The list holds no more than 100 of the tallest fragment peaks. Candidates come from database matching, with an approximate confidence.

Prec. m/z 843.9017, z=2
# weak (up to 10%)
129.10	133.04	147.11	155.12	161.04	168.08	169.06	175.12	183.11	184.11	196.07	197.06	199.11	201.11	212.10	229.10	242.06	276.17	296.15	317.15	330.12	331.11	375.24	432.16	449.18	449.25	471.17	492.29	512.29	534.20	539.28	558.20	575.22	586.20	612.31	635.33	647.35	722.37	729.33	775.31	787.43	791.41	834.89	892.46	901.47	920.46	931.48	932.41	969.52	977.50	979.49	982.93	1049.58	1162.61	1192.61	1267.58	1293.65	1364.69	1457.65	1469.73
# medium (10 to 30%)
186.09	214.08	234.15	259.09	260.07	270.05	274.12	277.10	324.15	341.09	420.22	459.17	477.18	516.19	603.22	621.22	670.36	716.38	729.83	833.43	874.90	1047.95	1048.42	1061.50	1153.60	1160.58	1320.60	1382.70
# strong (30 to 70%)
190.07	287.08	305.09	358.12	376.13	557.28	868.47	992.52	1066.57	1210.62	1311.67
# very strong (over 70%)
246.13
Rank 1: [+57.0215]-C[+57.0215]SATGSPTPTIHWSK, probability 0.75
Labelled peaks: 1066.57: y9+ | 287.08: b2-H2O+ | 557.28: y4+ | 868.47: y7+ | 305.09: b2+ | 1311.67: y12+ | 376.13: b3+ | 358.12: b3-H2O+ | 190.07: a1+ | 1210.62: y11+ | 420.22: y3+ | 324.15: internal HW | 477.18: b4+ | 1382.70: y13+ | 603.22: b6-H2O+ | 234.15: y2+ | 1153.60: y10+ | 621.22: b6+ | 516.19: b5-H2O+ | 277.10: a2+ | 670.36: y5+ | 459.17: b4-H2O+ | 133.04: Imm-C(cam) | 647.35: internal PTPTIH | 1469.73: y14+ | 534.20: b5+ | 834.89: precursor-H2O++ | 1192.61: y11-H2O+ | 635.33: internal PTIHW | 449.18: a4+ | 296.15: internal HW-CO | 449.25: internal PTIH | 1364.69: y13-H2O+ | 1293.65: y12-H2O+ | 539.28: y4-H2O+ | 199.11: internal PT | 317.15: internal SATG | 129.10: y1-H2O+ | 1267.58: b12+ | 147.11: y1+ | 969.52: y8+

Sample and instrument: Sample organism: Sus scrofa domesticus. Experimental condition: material: decellularized heart extracellular matrix hydrogel. Protease used: trypsin. The instrument was Q Exactive HF, and the fragmentation method was HCD.